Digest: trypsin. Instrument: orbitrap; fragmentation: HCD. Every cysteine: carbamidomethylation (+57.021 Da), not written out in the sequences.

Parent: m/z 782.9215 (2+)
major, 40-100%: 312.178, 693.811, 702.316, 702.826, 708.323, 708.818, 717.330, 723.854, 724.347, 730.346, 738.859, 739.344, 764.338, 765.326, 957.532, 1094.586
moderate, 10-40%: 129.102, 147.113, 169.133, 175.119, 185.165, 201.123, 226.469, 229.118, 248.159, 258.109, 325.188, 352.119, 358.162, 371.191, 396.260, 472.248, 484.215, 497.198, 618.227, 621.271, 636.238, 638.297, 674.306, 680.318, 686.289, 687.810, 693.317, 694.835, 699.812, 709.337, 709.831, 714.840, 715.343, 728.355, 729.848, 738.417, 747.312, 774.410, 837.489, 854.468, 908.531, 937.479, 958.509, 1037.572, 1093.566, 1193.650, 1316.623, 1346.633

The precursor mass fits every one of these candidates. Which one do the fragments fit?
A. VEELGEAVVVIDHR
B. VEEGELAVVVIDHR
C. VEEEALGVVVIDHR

Result: A, VEELGEAVVVIDHR. The counts of b and y ions that match are 10 for A, 8 for B and 7 for C.

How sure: 99%
Ion assignments: {"175.119": "y1", "312.178": "y2", "738.417": "y6", "837.489": "y7", "908.531": "y8", "1037.572": "y9", "1094.586": "y10", "229.118": "b2", "358.162": "b3", "728.355": "b7", "201.123": "a2", "774.410": "precursor-17(2+)", "258.109": "int. GEA", "371.191": "int. LGEA"}